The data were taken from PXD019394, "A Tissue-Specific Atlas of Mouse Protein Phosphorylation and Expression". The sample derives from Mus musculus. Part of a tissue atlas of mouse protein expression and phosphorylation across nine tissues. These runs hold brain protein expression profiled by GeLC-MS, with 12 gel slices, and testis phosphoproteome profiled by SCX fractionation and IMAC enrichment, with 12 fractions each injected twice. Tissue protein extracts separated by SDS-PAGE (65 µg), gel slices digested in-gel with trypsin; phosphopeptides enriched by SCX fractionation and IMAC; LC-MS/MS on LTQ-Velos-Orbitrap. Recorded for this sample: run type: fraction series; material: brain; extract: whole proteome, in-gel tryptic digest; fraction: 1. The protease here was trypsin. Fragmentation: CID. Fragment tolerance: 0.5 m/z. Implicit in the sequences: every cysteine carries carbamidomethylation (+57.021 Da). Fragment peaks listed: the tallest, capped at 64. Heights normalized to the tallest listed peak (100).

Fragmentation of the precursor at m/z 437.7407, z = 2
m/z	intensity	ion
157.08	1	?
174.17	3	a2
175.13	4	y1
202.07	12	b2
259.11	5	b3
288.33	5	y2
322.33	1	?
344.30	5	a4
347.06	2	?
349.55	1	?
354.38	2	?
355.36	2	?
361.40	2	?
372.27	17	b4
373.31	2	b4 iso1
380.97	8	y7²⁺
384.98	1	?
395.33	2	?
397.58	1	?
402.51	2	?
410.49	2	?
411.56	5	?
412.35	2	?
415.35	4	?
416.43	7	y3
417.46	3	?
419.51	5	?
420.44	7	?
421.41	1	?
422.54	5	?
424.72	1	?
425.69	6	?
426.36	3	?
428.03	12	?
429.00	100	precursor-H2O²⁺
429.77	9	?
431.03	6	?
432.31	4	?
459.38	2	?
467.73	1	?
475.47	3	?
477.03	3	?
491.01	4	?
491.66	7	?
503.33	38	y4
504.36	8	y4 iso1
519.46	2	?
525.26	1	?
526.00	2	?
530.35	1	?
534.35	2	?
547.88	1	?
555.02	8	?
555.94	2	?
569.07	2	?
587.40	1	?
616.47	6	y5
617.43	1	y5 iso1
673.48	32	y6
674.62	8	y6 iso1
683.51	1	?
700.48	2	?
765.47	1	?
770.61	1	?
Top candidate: NSGLSQLR, probability 0.99
Chemical formula: C35H63N13O13 | Monoisotopic mass: 873.4668 Da | Intensity explained: 65% | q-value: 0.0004 | Order not fixed by the main ion series: none